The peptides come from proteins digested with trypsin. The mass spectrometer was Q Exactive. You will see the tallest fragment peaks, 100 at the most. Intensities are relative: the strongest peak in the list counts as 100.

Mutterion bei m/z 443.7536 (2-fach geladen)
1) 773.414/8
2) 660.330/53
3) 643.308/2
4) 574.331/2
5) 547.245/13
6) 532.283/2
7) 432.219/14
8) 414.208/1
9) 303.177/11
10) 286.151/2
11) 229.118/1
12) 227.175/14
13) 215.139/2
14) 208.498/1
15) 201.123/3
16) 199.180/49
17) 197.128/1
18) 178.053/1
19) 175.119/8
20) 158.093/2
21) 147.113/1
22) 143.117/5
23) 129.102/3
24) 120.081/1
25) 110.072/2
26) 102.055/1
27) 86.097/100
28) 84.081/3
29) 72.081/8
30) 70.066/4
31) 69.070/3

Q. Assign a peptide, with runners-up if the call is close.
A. IILDEQR (near certain)

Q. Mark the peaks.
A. 86.097 (imm L/I); 102.055 (imm E); 158.093 (y1-NH3+); 175.119 (y1+); 199.180 (a2+); 201.123 (int. LD-CO); 227.175 (b2+); 229.118 (int. LD); 286.151 (y2-NH3+); 303.177 (y2+); 414.208 (y3-H2O+); 432.219 (y3+); 547.245 (y4+); 643.308 (y5-NH3+); 660.330 (y5+); 773.414 (y6+)

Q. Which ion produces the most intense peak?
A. Peak m/z 86.097 -> imm L/I: the immonium ion of leucine or isoleucine.